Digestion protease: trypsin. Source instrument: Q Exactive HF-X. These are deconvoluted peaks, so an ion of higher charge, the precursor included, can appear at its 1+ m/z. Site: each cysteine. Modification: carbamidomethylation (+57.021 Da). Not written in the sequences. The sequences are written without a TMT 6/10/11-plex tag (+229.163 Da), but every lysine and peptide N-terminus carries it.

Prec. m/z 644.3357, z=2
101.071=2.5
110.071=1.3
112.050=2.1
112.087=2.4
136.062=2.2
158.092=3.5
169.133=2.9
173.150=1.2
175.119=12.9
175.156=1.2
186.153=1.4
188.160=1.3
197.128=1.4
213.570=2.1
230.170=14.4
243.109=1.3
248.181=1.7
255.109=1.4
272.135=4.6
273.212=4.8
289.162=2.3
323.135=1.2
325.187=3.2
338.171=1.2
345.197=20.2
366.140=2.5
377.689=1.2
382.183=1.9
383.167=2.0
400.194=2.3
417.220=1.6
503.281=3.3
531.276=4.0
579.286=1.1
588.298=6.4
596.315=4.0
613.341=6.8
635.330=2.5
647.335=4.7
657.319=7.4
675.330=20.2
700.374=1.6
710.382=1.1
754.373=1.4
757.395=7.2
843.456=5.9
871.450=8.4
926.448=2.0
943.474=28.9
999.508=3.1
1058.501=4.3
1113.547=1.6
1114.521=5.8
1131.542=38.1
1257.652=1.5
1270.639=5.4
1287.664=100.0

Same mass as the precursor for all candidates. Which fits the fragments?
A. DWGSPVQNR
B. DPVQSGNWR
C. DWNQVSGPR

Select A (DWGSPVQNR).

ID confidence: almost certain, 99%
Ions assigned:
imm Q	101.071
imm R-NH3	112.087
y1-NH3	158.092
int(PV-CO)	169.133
y1	175.119
int(PV)	197.128
cleaved tag	230.170
int(QN)	243.109
y2-NH3	272.135
y2	289.162
int(PVQ)	325.187
b1	345.197
y3-NH3	400.194
y3	417.220
a2	503.281
b2	531.276
b3	588.298
y5-NH3	596.315
y5	613.341
p-H2O++	635.330
a4	647.335
b4-H2O	657.319
b4	675.330
y6	700.374
b5-H2O	754.373
y7	757.395
a6	843.456
b6	871.450
y8-NH3	926.448
y8	943.474
b7	999.508
b8	1113.547
p	1287.664